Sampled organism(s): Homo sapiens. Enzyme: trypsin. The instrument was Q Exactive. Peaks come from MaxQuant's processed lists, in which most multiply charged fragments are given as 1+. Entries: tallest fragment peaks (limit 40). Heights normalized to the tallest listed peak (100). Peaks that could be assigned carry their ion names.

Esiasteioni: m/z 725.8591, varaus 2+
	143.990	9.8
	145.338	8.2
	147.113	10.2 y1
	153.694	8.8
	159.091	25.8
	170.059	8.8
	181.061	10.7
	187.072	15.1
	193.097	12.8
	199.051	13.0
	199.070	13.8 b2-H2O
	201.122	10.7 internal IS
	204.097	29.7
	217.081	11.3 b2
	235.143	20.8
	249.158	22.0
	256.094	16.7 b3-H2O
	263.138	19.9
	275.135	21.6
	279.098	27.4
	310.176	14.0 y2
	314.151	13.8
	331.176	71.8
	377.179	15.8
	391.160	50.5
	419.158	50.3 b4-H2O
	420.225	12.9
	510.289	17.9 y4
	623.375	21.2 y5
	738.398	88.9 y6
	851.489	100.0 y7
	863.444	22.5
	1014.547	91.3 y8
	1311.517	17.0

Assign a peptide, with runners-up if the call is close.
{"ESGYYLDISLYK": 0.99}